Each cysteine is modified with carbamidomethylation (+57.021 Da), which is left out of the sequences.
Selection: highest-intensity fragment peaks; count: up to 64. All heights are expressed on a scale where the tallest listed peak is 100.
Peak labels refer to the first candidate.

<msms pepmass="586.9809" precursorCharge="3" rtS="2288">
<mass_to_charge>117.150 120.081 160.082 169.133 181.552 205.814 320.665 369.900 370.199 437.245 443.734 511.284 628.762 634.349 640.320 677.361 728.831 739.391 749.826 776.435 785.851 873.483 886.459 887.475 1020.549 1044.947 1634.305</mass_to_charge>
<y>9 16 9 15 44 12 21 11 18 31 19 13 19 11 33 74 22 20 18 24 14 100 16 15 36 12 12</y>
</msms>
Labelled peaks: 677.36 = y6, 776.44 = y7, 873.48 = y8, 437.25 = y8++, 1020.55 = y9, 640.32 = b5, 320.67 = b5++, 739.39 = b6, 370.20 = b6++, 886.46 = b7, 443.73 = b7++, 120.08 = imm. F
Proposed peptide: KSTWHVFPVSSSIQR [90%]
Calculated monoisotopic mass: 1757.9213 Da
Mass error: -0.2 ppm
Cleavages seen: 5 of 14
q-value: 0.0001
Protein match: Inhibin beta A chain (INHBA, P08476)
Residues: 215-229
Organism: Homo sapiens

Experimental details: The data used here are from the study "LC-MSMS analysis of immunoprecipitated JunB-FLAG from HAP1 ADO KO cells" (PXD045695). Organism of origin: Homo sapiens. Proteolytic enzyme: trypsin. Spectra were acquired by HCD fragmentation; the instrument was Orbitrap Eclipse.